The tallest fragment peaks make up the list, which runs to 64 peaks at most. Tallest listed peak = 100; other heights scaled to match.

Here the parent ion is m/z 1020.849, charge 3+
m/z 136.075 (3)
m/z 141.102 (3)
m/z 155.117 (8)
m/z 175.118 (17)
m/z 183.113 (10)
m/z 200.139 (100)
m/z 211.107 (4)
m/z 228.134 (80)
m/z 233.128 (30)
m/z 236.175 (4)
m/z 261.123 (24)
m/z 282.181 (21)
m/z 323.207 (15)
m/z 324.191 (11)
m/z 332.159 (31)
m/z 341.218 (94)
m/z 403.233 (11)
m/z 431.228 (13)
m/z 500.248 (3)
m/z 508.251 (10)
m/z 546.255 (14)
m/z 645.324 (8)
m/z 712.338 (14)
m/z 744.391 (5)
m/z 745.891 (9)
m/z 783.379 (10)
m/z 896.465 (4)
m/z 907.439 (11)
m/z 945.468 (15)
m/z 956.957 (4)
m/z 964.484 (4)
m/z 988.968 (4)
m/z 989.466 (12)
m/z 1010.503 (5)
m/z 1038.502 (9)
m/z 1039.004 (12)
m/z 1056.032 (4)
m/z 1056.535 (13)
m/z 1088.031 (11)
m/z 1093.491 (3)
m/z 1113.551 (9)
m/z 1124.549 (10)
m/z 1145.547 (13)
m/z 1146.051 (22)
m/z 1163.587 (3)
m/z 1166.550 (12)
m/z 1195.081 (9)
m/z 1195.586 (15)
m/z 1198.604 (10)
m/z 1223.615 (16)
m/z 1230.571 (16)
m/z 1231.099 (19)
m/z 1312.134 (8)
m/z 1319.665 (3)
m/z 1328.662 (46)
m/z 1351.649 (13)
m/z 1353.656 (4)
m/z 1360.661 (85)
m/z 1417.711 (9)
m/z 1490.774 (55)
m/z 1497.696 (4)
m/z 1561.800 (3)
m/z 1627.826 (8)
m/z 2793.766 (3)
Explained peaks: 136.08 [Imm-Y], 175.12 [y_1], 200.14 [a_2], 211.11 [b_2-NH3], 228.13 [b_2], 233.13 [internal PY-CO], 261.12 [internal PY], 323.21 [b_3-H2O], 324.19 [b_3-NH3], 332.16 [internal PYA], 341.22 [b_3], 431.23 [internal PYAV], 508.25 [y_4], 546.26 [internal PYAVD], 645.32 [internal PYAVDV], 712.34 [y_6], 745.89 [y_14++], 783.38 [y_7], 896.47 [y_8], 907.44 [y_25+++], 988.97 [y_18++], 1010.50 [y_9], 1038.50 [y_19++], 1039.00 [y_19++ isotope], 1056.03 [y_20-CH4SO++], 1088.03 [y_20++], 1113.55 [y_21-CH4SO++], 1124.55 [y_10], 1145.55 [y_21++], 1146.05 [y_21++ isotope], 1195.08 [y_22++], 1195.59 [y_22++ isotope], 1223.62 [y_11], 1312.13 [y_24++], 1319.67 [y_12-NH3], 1328.66 [y_25-CH4SO++], 1351.65 [y_25-H2O++], 1360.66 [y_25++], 1490.77 [y_14], 1627.83 [y_15]
Matches: {"NLLPYAVDVVSM[Oxidation]DHPGIVNNLAGFFADR": "99%"}
Mods: oxidation on M12
Formula: C138H210N36O41S
Intensity explained: 81%
Bonds covered: 18 of 27
Precursor neutral mass: 3059.525 Da
Stretches of unproven order: N1-L2, Y5-A6, S11-D13, P15-I17, G23-F24, F25-D27

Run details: The sample originates from Candidatus Thiodictyon syntrophicum str. Cad16. The sample: strain: Cad16T; genome: GCA_002813775.1; material: cells from in situ dialysis bag culture; medium: autotrophic Pfennig's medium II; setting: Lake Cadagno chemocline, in situ. Proteolytic enzyme: trypsin. Measured on Q Exactive (HCD).